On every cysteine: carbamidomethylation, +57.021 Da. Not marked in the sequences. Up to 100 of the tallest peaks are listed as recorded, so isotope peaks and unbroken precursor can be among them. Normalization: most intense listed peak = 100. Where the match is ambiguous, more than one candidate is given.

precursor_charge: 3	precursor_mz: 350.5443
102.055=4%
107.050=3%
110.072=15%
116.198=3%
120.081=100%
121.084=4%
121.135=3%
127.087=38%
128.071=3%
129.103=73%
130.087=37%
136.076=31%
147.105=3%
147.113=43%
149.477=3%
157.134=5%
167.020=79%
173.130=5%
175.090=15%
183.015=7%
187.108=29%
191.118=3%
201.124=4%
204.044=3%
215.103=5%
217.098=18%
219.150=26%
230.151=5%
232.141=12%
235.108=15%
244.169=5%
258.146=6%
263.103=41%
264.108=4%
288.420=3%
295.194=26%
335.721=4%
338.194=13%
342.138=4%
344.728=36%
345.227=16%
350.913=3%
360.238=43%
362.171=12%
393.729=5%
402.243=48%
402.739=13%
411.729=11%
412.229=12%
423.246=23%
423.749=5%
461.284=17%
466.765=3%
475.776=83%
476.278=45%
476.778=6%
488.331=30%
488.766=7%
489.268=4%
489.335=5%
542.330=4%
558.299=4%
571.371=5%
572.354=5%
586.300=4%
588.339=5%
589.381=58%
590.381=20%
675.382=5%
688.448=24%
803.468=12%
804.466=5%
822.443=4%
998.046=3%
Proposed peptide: VFDVTKGRK [0.99]
Chemical formula: C47H80N14O13 | Monoisotopic mass: 1048.6029 Da | Protein: Membrane-associated progesterone receptor component 1 (PGRMC1, O00264) | Protein positions: 97-105 | Protein's organism: Homo sapiens
Peak annotations:
Imm-F 120.081
Imm-F isotope 121.084
y1-H2O 129.103
y1-NH3 130.087
y1 147.113
int(VT-CO) 173.130
int(DV-CO) 187.108
int(VT) 201.124
int(DV) 215.103
a2 219.150
int(TK) 230.151
int(FD-CO) 235.108
int(FD) 263.103
int(FD) isotope 264.108
y5 2+ 295.194
y6-H2O 2+ 335.721
y6 2+ 344.728
y6 2+ isotope 345.227
y3 360.238
b3 362.171
y7-NH3 2+ 393.729
y7 2+ 402.243
y8 2+ 475.776
y8 2+ isotope 476.278
y8 2+ 2nd isotope 476.778
y4 488.331
y4 isotope 489.335
y5-H2O 571.371
y5-NH3 572.354
y5 589.381
y5 isotope 590.381
y6 688.448

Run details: organism=Homo sapiens. Conditions of this sample: method: Q Exactive, LC-MS/MS. Digestion enzyme: trypsin. Peptide fragmentation: HCD.